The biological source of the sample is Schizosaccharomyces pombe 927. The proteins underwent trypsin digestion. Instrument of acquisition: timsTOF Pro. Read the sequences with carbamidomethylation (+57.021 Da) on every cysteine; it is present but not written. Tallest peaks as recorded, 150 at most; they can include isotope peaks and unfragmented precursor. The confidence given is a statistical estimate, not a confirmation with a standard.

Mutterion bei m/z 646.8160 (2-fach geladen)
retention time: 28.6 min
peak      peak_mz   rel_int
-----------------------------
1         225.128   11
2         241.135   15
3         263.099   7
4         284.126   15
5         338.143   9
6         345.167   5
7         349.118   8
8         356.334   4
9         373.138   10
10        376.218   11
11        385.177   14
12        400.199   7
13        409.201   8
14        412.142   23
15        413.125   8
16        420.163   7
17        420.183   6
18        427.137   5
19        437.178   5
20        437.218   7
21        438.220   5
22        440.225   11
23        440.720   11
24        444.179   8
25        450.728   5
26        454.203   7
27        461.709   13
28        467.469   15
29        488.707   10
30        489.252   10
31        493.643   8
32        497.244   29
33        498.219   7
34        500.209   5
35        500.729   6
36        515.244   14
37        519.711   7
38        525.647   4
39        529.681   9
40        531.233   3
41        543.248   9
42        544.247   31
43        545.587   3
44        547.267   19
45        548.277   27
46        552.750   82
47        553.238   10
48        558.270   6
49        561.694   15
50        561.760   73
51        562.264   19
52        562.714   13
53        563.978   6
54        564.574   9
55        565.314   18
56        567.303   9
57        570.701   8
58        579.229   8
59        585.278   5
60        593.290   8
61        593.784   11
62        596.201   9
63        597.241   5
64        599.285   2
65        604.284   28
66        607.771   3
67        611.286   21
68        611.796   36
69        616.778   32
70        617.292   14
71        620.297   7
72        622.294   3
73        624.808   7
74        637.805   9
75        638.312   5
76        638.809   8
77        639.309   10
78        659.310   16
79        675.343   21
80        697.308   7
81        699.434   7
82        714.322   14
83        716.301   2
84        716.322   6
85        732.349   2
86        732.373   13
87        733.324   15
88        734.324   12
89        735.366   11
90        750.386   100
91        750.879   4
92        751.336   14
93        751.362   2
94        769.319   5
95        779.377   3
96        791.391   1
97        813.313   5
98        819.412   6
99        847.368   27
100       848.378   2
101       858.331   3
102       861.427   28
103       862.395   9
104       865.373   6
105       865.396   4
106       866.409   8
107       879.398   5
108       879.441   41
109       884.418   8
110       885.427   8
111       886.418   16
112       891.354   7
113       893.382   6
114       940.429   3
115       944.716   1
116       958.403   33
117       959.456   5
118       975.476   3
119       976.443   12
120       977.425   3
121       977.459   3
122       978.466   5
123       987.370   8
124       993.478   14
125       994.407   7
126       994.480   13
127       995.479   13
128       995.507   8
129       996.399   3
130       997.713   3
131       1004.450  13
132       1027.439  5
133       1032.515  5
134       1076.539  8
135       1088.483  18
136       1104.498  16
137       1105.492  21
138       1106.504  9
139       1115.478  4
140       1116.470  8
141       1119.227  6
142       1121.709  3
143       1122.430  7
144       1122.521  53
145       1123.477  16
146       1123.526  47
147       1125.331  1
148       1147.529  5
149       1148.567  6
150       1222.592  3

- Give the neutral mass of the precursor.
  It comes to 1291.617 Da, via (m/z − 1.00728) × 2.

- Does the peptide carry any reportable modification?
  The answer is no.

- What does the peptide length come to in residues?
  Length: 11 residues.

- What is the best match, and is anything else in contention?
  AVENEGQRFDK 99%

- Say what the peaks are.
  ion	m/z
y(3)	409.201
y(4)	565.314
y(6)	750.386
y(7)	879.441
y(7) 2+	440.225
y(8)	993.478
y(8) 2+	497.244
y(9)	1122.521
y(9) 2+	561.760
y(10) 2+	611.286
b(5)	543.248
b(8)	884.418
y(4)-NH3	548.277
y(6)-H2O	732.373
y(7)-H2O	861.427
y(7)-NH3	862.395
y(8)-H2O	975.476
y(8)-NH3	976.443
y(9)-H2O	1104.498
y(9)-NH3	1105.492
y(9)-H2O 2+	552.750
b(8)-H2O	866.409
a(5)	515.244
parent-H2O 2+	637.805
internal-ENE	373.138
internal-QRFD	547.267
y(9) 2+ 13C	562.264
b(8) 13C	885.427
y(8) 13C	994.480
y(8) 13C2	995.479
y(9)-NH3 13C	1106.504
y(9) 13C	1123.526

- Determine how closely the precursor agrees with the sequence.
  By calculation the m/z is 646.8151, which means an error of +1.4 ppm.

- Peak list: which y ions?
  y3, y4, y6, y7, y8, y9 and y10.